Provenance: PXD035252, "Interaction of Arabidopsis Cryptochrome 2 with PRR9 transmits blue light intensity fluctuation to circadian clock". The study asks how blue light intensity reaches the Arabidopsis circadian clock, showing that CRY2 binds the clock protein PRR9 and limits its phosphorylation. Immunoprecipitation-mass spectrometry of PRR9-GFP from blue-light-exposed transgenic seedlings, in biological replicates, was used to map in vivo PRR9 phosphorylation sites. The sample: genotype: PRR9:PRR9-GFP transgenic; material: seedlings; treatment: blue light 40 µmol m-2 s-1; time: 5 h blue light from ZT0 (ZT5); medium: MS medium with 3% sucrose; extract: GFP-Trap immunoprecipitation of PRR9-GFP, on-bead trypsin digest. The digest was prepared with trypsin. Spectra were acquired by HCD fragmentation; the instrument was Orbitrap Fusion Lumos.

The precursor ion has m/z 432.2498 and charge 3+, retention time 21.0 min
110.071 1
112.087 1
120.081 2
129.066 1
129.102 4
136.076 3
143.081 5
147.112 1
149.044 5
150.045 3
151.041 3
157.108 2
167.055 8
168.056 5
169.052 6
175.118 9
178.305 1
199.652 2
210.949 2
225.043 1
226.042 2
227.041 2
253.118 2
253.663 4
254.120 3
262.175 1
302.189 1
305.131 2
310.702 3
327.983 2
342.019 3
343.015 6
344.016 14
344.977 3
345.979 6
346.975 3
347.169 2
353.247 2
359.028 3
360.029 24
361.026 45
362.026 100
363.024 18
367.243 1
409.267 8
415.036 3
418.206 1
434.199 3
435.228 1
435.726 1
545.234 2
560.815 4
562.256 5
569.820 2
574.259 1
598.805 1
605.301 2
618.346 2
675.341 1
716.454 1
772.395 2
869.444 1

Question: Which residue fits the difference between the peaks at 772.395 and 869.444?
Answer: Between the peaks lies a gap of 97.049, matching proline (P), for which the residue mass is 97.053.

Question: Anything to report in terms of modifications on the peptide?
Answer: Nope.

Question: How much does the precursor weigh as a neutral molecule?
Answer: Take the m/z, subtract 1.00728, multiply what remains by 3, and you get 1293.728 Da.

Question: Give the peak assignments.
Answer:
mz,ion
175.118,y1 +R
347.169,y3 +GD
434.199,y4 +S
562.256,y5 +Q
675.341,y6 +I
772.395,y7 +P
869.444,y8 +P
435.228,y8^2+
569.820,y10^2+ +RL
157.108,b2^2+ +RR
262.175,b4^2+ +LP
310.702,b5^2+ +P
367.243,b6^2+ +I
560.815,b10^2+
545.234,y5-NH3
409.267,b3-NH3
253.663,b4-NH3^2+
302.189,b5-NH3^2+
716.454,b6-NH3
112.087,imm. R-NH3
435.726,y8^2+ iso1

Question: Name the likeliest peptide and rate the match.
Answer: RRLPPIQSGDR (0.99)

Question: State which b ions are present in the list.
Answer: b2, b4, b5, b6 and b10.

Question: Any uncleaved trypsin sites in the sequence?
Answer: After R1 and R2; 2 in total.

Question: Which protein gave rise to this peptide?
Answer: Small ribosomal subunit protein bS18c (rps18, P56807), residues 17 to 27.

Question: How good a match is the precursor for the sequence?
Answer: We calculate m/z 432.2495, so the error is +0.8 ppm.